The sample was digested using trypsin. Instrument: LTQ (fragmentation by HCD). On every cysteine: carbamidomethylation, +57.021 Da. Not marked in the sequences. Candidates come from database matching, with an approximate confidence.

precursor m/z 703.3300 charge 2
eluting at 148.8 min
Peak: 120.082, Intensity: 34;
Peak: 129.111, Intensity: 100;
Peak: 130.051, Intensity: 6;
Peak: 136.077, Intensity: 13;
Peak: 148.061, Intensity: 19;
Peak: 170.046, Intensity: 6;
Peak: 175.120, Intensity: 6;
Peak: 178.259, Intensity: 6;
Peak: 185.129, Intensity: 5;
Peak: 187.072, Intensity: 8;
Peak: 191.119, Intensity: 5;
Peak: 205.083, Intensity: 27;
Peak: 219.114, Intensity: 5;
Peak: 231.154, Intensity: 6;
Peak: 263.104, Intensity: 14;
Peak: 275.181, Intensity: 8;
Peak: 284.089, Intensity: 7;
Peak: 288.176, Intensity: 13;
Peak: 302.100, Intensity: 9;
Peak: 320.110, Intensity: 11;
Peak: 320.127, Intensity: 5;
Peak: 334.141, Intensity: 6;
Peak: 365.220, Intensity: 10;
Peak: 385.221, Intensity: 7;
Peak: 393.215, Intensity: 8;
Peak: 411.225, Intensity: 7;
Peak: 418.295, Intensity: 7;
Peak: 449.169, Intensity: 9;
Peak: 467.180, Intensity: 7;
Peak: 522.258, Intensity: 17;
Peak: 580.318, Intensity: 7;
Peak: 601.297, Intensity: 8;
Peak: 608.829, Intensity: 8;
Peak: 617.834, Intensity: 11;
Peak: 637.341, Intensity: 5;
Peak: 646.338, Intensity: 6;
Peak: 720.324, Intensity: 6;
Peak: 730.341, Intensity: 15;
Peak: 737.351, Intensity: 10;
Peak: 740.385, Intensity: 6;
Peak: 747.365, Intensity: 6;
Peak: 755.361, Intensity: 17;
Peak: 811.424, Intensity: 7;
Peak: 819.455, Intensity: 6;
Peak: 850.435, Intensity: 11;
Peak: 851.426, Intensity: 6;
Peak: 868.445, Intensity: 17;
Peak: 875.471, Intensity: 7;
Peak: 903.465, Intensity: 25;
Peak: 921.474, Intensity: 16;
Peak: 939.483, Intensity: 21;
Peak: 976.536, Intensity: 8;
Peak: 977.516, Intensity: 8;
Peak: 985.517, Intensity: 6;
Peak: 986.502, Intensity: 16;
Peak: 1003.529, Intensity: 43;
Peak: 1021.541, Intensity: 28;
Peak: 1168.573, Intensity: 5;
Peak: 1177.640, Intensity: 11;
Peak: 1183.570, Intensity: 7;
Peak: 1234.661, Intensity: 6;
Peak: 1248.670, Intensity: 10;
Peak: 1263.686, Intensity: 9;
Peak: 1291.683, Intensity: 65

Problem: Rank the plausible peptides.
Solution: QPALESELAFDGE
Match probability: 0.99

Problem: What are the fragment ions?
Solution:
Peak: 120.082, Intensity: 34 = imm F;
Peak: 129.111, Intensity: 100 = ?;
Peak: 130.051, Intensity: 6 = y1-H2O;
Peak: 136.077, Intensity: 13 = ?;
Peak: 148.061, Intensity: 19 = y1;
Peak: 170.046, Intensity: 6 = ?;
Peak: 175.120, Intensity: 6 = ?;
Peak: 178.259, Intensity: 6 = ?;
Peak: 185.129, Intensity: 5 = ?;
Peak: 187.072, Intensity: 8 = y2-H2O;
Peak: 191.119, Intensity: 5 = ?;
Peak: 205.083, Intensity: 27 = y2;
Peak: 219.114, Intensity: 5 = ?;
Peak: 231.154, Intensity: 6 = ?;
Peak: 263.104, Intensity: 14 = ?;
Peak: 275.181, Intensity: 8 = ?;
Peak: 284.089, Intensity: 7 = ?;
Peak: 288.176, Intensity: 13 = ?;
Peak: 302.100, Intensity: 9 = y3-H2O;
Peak: 320.110, Intensity: 11 = y3;
Peak: 320.127, Intensity: 5 = FDG internal;
Peak: 334.141, Intensity: 6 = AFD internal;
Peak: 365.220, Intensity: 10 = ?;
Peak: 385.221, Intensity: 7 = ?;
Peak: 393.215, Intensity: 8 = b4-NH3;
Peak: 411.225, Intensity: 7 = PALE internal;
Peak: 418.295, Intensity: 7 = ?;
Peak: 449.169, Intensity: 9 = y4-H2O;
Peak: 467.180, Intensity: 7 = y4;
Peak: 522.258, Intensity: 17 = b5-NH3;
Peak: 580.318, Intensity: 7 = ?;
Peak: 601.297, Intensity: 8 = ?;
Peak: 608.829, Intensity: 8 = ?;
Peak: 617.834, Intensity: 11 = ?;
Peak: 637.341, Intensity: 5 = ?;
Peak: 646.338, Intensity: 6 = ?;
Peak: 720.324, Intensity: 6 = ?;
Peak: 730.341, Intensity: 15 = ?;
Peak: 737.351, Intensity: 10 = b7-H2O;
Peak: 740.385, Intensity: 6 = ?;
Peak: 747.365, Intensity: 6 = ?;
Peak: 755.361, Intensity: 17 = b7;
Peak: 811.424, Intensity: 7 = ?;
Peak: 819.455, Intensity: 6 = ?;
Peak: 850.435, Intensity: 11 = b8-H2O;
Peak: 851.426, Intensity: 6 = b8-NH3;
Peak: 868.445, Intensity: 17 = b8;
Peak: 875.471, Intensity: 7 = ?;
Peak: 903.465, Intensity: 25 = ?;
Peak: 921.474, Intensity: 16 = b9-H2O;
Peak: 939.483, Intensity: 21 = b9;
Peak: 976.536, Intensity: 8 = ?;
Peak: 977.516, Intensity: 8 = ?;
Peak: 985.517, Intensity: 6 = ?;
Peak: 986.502, Intensity: 16 = ?;
Peak: 1003.529, Intensity: 43 = ?;
Peak: 1021.541, Intensity: 28 = ?;
Peak: 1168.573, Intensity: 5 = ?;
Peak: 1177.640, Intensity: 11 = ?;
Peak: 1183.570, Intensity: 7 = b11-H2O;
Peak: 1234.661, Intensity: 6 = ?;
Peak: 1248.670, Intensity: 10 = ?;
Peak: 1263.686, Intensity: 9 = ?;
Peak: 1291.683, Intensity: 65 = ?